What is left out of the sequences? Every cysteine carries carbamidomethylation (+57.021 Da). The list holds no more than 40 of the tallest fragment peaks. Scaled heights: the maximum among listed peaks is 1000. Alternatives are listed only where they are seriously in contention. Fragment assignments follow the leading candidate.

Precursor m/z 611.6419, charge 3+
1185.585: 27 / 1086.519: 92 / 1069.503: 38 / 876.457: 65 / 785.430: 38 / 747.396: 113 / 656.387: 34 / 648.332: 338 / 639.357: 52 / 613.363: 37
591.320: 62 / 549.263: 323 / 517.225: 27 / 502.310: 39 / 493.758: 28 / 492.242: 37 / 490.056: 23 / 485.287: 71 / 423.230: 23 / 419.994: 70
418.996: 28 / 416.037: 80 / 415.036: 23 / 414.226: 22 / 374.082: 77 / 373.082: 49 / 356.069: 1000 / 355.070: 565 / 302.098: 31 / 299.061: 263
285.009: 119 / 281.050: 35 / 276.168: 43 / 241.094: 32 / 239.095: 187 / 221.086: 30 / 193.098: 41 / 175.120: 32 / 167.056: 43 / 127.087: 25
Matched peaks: 175.120 -> y1; 276.168 -> y2; 302.098 -> EGD internal; 485.287 -> b5; 492.242 -> y4; 549.263 -> y5; 639.357 -> b6-NH3; 648.332 -> y6; 656.387 -> b6; 747.396 -> y7; 785.430 -> b7; 1069.503 -> b10-NH3; 1086.519 -> b10; 1185.585 -> b11
Putative IDs:
1) RTGAVK(+43.01)EGDEVVGSETR (prob. 90%)
PTMs: carbamylation on K6 | Monoisotopic mass: 1831.9024 Da | Mass error: +0.8 ppm | Matched intensity: 30% | Cleavages seen: 9 of 16 | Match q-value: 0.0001 | Protein match: Protein RecA (recA, P08280) | Protein positions: 226-242 | Neutral mass: 1831.904 Da | Order taken from the database: R1-V5, G8-E10, S14-E15

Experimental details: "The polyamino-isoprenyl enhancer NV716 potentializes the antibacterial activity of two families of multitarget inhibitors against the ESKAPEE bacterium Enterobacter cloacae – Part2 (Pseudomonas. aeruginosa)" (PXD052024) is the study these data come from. The sample was taken from Pseudomonas aeruginosa BWHPSA046. Sample conditions: strain: PAO1; material: total cell lysate; extract: streptavidin enrichment of desthiobiotin-clicked proteins. Cleavage enzyme: trypsin. Measured on Q Exactive Plus. Note that fragments of known charge are reported as if singly charged.